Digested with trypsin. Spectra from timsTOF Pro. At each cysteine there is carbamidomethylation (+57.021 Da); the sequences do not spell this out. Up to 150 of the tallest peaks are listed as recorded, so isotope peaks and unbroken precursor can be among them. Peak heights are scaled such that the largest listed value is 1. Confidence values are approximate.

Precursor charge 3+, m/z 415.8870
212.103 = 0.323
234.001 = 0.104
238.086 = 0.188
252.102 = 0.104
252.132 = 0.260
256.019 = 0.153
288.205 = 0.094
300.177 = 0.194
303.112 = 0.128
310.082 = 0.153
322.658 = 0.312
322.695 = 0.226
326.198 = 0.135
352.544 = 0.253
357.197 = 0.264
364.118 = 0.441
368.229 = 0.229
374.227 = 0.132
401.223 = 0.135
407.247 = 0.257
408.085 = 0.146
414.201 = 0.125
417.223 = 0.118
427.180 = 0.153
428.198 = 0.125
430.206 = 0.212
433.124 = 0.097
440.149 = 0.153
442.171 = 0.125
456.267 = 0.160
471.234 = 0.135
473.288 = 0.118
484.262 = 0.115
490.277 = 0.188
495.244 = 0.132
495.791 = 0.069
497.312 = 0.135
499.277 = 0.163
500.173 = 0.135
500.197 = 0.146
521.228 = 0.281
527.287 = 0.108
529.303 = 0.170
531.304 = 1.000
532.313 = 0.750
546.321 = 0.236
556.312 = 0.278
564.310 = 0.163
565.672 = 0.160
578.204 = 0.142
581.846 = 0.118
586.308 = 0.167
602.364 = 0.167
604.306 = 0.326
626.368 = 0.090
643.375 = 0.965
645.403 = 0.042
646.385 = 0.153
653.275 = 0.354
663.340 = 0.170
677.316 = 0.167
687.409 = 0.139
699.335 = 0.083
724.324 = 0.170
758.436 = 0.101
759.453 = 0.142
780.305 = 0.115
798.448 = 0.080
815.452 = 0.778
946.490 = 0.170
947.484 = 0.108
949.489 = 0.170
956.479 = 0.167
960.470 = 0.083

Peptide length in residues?
11 residues long.

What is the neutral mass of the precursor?
With 1.00728 as the proton mass, (m/z − 1.00728) × 3 = 1244.639 Da.

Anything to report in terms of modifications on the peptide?
Nope.

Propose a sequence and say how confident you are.
DAIMGNIPMKR
Reliability: firm

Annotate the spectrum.
- 322.70: y_5 2+
- 531.30: y_4
- 758.44: y_6
- 815.45: y_7
- 946.49: y_8